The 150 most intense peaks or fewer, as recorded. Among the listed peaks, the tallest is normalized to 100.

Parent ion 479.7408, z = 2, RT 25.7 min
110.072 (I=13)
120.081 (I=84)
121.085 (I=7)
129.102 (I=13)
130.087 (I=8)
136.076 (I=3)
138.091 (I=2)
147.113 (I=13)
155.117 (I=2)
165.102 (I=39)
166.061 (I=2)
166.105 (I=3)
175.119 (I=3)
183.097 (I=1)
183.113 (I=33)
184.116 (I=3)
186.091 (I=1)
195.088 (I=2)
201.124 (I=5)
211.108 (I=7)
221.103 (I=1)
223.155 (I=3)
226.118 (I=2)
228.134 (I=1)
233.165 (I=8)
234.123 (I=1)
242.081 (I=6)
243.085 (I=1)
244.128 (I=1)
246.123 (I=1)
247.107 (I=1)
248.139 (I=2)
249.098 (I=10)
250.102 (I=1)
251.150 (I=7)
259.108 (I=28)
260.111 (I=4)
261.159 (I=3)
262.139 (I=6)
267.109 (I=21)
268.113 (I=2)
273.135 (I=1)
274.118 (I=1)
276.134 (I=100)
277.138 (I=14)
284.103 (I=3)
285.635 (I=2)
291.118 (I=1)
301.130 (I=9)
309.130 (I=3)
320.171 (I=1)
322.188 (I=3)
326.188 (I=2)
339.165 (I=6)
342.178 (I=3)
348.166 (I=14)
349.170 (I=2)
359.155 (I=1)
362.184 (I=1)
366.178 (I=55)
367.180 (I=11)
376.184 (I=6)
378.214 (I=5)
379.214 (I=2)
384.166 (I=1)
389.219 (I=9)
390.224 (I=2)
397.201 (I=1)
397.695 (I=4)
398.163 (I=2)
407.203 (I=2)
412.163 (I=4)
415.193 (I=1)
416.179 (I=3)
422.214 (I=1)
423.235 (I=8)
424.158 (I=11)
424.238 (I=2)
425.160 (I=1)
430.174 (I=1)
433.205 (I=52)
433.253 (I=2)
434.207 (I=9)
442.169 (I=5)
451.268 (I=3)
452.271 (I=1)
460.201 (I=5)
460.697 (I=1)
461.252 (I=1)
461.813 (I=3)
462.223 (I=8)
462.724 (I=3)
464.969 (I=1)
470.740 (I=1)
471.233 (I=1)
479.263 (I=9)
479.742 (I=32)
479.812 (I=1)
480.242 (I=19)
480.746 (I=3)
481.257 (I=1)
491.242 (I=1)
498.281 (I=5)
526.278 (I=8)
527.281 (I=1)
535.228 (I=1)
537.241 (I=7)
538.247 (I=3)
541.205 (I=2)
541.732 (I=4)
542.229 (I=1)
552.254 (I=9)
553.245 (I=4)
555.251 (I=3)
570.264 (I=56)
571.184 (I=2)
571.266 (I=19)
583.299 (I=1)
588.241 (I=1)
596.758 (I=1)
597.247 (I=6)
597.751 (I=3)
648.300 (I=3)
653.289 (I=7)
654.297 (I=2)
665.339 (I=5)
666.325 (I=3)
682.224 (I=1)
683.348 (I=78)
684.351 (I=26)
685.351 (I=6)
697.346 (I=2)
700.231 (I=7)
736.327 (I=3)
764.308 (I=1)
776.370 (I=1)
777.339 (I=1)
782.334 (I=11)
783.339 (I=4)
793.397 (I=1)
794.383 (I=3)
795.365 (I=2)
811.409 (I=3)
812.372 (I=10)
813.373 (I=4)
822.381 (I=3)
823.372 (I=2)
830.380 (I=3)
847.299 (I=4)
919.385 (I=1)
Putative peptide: FQIHGNDK (0.99)
PTMs: none; Molecular formula: C42H63N13O13; Explained intensity: 61%; Residues the ladder does not order: none
Identified fragments:
imm H 110.072
imm F 120.081
imm F iso1 121.085
y1-H2O 129.102
y1-NH3 130.087
y1 147.113
internal HG 195.088
internal IH-CO 223.155
y2-H2O 244.128
a2 248.139
internal IH 251.150
b2-NH3 259.108
b2-NH3 iso1 260.111
y2 262.139
b2 276.134
b2 iso1 277.138
y5²⁺ 285.635
internal HGN 309.130
y6²⁺ 342.178
y3-NH3 359.155
y3 376.184
b3 389.219
b3 iso1 390.224
y7-H2O²⁺ 397.201
y7-NH3²⁺ 397.695
y4-H2O 415.193
y4-NH3 416.179
internal IHGN 422.214
internal HGND 424.158
internal HGND iso1 425.160
y4 433.205
y4 iso1 434.207
parent-H2O²⁺ 470.740
parent-NH3²⁺ 471.233
parent²⁺ 479.742
parent²⁺ iso1 480.242
parent²⁺ iso2 480.746
a4 498.281
b4 526.278
b4 iso1 527.281
y5-H2O 552.254
y5 570.264
y5 iso1 571.266
b5 583.299
y6-H2O 665.339
y6-NH3 666.325
y6 683.348
y6 iso1 684.351
y6 iso2 685.351
b6 697.346
y7-H2O 793.397
y7-NH3 794.383
y7 811.409
b7 812.372
b7 iso1 813.373

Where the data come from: Derived from Homo sapiens. Peptides were fragmented with HCD.